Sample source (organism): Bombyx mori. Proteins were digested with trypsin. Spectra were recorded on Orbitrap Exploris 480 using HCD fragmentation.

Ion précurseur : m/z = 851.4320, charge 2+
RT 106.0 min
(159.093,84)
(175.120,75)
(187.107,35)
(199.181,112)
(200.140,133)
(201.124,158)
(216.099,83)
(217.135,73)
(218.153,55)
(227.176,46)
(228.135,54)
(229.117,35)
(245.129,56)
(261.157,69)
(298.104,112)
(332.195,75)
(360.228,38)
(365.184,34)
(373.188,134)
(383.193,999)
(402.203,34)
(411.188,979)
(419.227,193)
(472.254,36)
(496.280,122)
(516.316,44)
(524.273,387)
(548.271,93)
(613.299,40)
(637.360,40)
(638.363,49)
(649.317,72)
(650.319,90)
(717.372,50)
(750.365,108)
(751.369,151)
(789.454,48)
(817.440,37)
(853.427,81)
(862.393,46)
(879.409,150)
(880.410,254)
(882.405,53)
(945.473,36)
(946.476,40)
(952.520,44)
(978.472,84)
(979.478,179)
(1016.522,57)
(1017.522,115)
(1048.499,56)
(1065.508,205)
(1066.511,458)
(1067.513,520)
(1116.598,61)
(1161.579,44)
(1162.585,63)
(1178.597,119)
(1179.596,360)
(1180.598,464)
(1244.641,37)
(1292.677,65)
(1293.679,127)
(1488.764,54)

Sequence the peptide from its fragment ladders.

At charge 2+, a precursor m/z of 851.4320 gives a neutral mass of 1700.849 Da.

Here is the y series, read from the C-terminus and starting from water plus a proton (19.018):
y2 218.153: +199.135 = maybe A + K; order not shown
y3 332.195: +114.042 = N
y4 419.227: +87.032 = S
y5 548.271: +129.044 = E
y6 649.317: +101.046 = T
y7 750.365: +101.048 = T
y8 879.409: +129.044 = E
y9 978.472: +99.063 = V
y10 1065.508: +87.036 = S
y11 1178.597: +113.089 = L/I
Gap from the last y ion to MH+: 523.26 = a gap, not read here

b series read N-terminus first; origin at a proton (1.007):
b(n) 298.104: +297.097 = maybe C(+57.02) + H; order not shown
b(n) 411.188: +113.084 = L/I
b(n) 524.273: +113.085 = L/I
b(n) 637.360: +113.087 = L/I

That gives [297.097 Da]LLLSVETTESN[199.135 Da]; these steps do not settle the rest. Leu and Ile weigh the same, so both are written L.

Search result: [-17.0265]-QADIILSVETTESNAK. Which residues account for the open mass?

[-17.0265]-QAD accounts for the 297.097 gap (calc. 297.096).
AK accounts for the 199.135 gap (calc. 199.132).
The peptide's calculated mass is 1700.847 Da.

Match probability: 99%
Explained peaks:
218.153,y2
332.195,y3
419.227,y4
548.271,y5
649.317,y6
750.365,y7
879.409,y8
978.472,y9
1065.508,y10
1178.597,y11
298.104,b3
411.188,b4
524.273,b5
637.360,b6
200.140,y2-H2O
201.124,y2-NH3
402.203,y4-NH3
862.393,y8-NH3
1161.579,y11-NH3
383.193,a4
496.280,a5